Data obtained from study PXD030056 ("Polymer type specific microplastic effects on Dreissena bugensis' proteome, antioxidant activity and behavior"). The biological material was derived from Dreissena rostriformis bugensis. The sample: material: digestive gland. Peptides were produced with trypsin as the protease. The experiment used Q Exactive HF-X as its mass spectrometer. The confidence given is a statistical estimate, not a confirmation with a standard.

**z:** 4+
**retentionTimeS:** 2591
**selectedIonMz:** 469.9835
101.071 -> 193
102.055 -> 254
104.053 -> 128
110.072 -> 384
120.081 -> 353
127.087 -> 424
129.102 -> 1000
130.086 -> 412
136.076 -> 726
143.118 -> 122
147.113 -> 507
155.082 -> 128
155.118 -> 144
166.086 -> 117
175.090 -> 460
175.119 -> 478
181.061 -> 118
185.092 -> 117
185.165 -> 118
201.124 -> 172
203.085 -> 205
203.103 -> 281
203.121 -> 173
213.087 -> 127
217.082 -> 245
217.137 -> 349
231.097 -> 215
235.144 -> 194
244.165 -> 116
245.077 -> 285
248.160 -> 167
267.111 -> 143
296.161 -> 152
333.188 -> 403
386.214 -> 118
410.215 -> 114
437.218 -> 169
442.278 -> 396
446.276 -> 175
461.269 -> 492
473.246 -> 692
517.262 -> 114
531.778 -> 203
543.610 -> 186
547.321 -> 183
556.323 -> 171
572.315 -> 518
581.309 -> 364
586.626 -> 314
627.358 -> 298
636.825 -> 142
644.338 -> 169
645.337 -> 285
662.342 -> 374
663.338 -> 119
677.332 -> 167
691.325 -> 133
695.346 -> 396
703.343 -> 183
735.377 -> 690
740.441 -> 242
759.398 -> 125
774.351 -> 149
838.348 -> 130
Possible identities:
1. TEEDIQKEREEELTK (99%)
PTMs: none; Share of listed intensity explained: 24%; Backbone bonds with an ion: 7 of 14; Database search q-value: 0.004; Stretches of unproven order: T1-E2, D4-I5, E8-L13
Fragment matches: 129.102 -> y1-H2O, 147.113 -> y1, 130.086 -> y1-NH3, 581.309 -> y9²⁺, 645.337 -> y10²⁺, 203.103 -> a2, 102.055 -> immonium E, 231.097 -> b2, 101.071 -> immonium Q, 248.160 -> y2, 636.825 -> y10-NH3²⁺, 213.087 -> b2-H2O, 759.398 -> y12²⁺, 517.262 -> y8²⁺